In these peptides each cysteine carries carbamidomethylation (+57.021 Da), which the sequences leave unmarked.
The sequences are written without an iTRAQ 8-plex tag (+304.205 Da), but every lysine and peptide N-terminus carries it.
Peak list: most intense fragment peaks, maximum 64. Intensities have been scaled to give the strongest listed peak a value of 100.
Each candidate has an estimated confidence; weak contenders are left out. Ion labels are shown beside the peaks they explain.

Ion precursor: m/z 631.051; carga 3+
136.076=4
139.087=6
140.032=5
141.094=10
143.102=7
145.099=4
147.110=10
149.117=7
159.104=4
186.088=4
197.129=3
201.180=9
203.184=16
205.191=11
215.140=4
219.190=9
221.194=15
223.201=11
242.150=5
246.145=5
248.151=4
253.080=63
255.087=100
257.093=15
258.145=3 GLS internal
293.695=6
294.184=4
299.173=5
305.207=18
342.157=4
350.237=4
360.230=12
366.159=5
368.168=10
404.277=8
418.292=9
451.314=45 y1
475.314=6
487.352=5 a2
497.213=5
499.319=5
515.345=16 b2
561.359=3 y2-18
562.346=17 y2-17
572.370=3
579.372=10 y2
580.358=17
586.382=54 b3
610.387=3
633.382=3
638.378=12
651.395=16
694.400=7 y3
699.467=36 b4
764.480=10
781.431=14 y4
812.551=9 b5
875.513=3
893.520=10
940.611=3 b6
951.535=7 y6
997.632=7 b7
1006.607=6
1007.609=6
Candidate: PIAILQGLSDQK
Estimated confidence: 99%
Bond coverage: 10 of 11

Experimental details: Sample organism: Sus scrofa domesticus. Muscle lysed in SDS/urea buffer with PMSF, reduced with TCEP, alkylated with iodoacetamide, trypsin digested, iTRAQ 8-plex labelled, pooled and fractionated; nano-LC-MS/MS on an Orbitrap instrument. Recorded for this sample: run type: fraction series; strain: Duroc x Landrace x Large White crossbred; material: longissimus dorsi skeletal muscle; multiplexed diets: control (1.31% lysine), lysine deficiency (0.83% lysine), lysine rescue, pooled reference; fraction: 10. Cleavage enzyme: trypsin. The instrument in this experiment was Orbitrap Fusion; ions were fragmented by HCD.